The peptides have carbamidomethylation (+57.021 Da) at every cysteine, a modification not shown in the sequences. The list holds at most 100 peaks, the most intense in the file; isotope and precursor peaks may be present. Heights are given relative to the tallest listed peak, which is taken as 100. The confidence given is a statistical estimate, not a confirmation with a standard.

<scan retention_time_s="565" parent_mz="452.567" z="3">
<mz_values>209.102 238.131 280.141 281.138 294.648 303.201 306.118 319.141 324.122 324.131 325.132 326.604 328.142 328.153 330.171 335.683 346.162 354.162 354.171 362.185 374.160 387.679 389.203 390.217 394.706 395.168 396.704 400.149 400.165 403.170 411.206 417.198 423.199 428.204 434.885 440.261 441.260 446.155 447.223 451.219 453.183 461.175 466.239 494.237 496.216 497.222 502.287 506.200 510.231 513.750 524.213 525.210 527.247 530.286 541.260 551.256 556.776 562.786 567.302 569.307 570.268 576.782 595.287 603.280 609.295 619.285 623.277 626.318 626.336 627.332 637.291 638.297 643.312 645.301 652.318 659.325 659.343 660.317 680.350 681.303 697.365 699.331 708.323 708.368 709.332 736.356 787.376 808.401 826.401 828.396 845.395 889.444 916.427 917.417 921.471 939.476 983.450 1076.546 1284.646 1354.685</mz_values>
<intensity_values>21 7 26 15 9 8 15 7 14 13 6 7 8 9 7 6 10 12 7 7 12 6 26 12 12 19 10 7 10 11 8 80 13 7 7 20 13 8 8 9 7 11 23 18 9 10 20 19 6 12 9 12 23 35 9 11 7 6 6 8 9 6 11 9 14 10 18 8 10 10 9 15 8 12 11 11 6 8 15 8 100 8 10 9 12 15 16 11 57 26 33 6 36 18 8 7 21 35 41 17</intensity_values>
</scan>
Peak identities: 209.10 is b2; 280.14 is b3; 303.20 is y3; 306.12 is internal GEH-H2O; 324.13 is internal GEH; 325.13 is internal GEH 13C; 330.17 is b6++; 346.16 is internal HAH; 389.20 is a4; 395.17 is internal AGEH; 417.20 is b4; 423.20 is internal GEHV; 440.26 is y4; 502.29 is a5; 527.25 is b10++; 530.29 is b5; 569.31 is y5; 576.78 is b11++; 609.30 is y6-NH3; 626.32 is y6; 659.33 is b6; 697.37 is y7; 787.38 is b8; 808.40 is y8-H2O; 826.40 is y8; 916.43 is b9; 921.47 is y9-H2O; 939.48 is y9; 1076.55 is y10; 1284.65 is y12
Ranking:
1) AHAHLEAGEHVGK: high, 99%
Monoisotopic mass: 1354.6742 Da
Explained intensity: 48%
Measured neutral mass: 1354.679 Da
Order taken from the database: G12-K13

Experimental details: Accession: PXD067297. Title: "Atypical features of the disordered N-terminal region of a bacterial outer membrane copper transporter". Sample origin: Caulobacter vibrioides NA1000. Proteins were proteolysed with trypsin. Mass spectrometer: timsTOF Pro.